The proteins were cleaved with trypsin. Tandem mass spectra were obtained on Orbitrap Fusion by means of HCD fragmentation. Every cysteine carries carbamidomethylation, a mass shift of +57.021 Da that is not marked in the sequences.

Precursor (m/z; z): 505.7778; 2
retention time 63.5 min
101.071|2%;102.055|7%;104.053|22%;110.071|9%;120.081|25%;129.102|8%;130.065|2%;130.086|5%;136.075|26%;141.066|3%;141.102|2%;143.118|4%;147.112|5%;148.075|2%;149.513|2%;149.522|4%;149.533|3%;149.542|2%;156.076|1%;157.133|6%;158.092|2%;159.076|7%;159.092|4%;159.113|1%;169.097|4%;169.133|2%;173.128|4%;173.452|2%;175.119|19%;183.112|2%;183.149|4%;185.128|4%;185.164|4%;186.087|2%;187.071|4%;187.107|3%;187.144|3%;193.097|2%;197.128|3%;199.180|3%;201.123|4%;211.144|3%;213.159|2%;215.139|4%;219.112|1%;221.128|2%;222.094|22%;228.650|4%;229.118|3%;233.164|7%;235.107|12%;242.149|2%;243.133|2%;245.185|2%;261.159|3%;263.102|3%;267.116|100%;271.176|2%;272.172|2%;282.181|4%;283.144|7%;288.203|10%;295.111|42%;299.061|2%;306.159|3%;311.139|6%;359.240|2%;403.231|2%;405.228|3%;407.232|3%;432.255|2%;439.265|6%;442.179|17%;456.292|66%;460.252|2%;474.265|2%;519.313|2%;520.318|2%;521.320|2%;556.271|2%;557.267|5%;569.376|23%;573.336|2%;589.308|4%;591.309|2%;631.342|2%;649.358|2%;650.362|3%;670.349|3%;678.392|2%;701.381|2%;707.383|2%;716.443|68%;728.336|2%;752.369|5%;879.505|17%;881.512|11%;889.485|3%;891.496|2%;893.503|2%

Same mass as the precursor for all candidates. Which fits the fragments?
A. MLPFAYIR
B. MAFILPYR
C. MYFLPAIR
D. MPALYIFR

MYFLPAIR, candidate C. b and y ions matched: 3 for A, 2 for B, 10 for C and 2 for D.

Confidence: 99%
Peak annotations:
* 104.053 = M immonium
* 120.081 = F immonium
* 136.075 = Y immonium
* 141.102 = int. PA-28
* 157.133 = int. AI-28
* 158.092 = y1-17
* 169.097 = int. PA
* 175.119 = y1
* 183.149 = int. LP-28
* 185.128 = int. AI
* 211.144 = int. LP
* 228.650 = y4^2+
* 233.164 = int. FL-28
* 261.159 = int. FL
* 267.116 = a2
* 271.176 = y2-17
* 282.181 = int. LPA
* 283.144 = int. YF-28
* 288.203 = y2
* 295.111 = b2
* 311.139 = int. YF
* 359.240 = y3
* 439.265 = y4-17
* 442.179 = b3
* 456.292 = y4
* 569.376 = y5
* 716.443 = y6
* 879.505 = y7